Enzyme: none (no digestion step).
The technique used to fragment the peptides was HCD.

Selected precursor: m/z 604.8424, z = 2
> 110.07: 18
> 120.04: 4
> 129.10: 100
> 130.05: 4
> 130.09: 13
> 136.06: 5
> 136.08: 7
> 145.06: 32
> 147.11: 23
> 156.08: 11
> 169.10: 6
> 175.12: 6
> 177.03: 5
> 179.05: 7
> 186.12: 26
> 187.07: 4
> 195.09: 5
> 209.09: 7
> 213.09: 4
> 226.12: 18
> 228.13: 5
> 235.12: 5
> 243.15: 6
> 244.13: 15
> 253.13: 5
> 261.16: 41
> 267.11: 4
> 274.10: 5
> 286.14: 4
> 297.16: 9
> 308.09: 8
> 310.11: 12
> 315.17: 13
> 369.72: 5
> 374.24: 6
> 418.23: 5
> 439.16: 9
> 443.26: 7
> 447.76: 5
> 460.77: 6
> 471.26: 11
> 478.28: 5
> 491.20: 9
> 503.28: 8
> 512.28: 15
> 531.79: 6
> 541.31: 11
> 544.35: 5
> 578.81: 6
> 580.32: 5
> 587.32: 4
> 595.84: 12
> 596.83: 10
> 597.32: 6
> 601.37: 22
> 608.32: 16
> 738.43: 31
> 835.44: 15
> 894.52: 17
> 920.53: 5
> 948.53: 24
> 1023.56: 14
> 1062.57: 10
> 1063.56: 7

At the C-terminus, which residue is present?
Lysine, K.

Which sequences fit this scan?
{"GKEGVHGGLINK": "confident, 99%"}

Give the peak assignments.
110.07 = immonium H, 129.10 = y1-H2O, 130.09 = y1-NH3, 147.11 = y1, 169.10 = b2-NH3, 186.12 = b2, 187.07 = internal EG, 195.09 = internal HG, 228.13 = internal IN, 243.15 = y2-H2O, 244.13 = y2-NH3, 261.16 = y2, 286.14 = internal EGV, 297.16 = b3-H2O, 315.17 = b3, 369.72 = y7^2, 374.24 = y3, 418.23 = b9^2, 443.26 = a5, 447.76 = y9^2, 471.26 = b5, 503.28 = y10-H2O^2, 512.28 = y10^2, 531.79 = b11^2, 544.35 = y5, 580.32 = a6, 595.84 = p-H2O^2, 601.37 = y6, 608.32 = b6, 738.43 = y7, 835.44 = b9, 894.52 = y9, 920.53 = a10, 948.53 = b10, 1023.56 = y10, 1062.57 = b11

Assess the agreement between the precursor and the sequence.
Expected m/z 604.8409; deviation +2.4 ppm.

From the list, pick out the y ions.
y1, y2, y3, y5, y6, y7, y9 and y10.

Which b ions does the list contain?
b2, b3, b5, b6, b9, b10 and b11.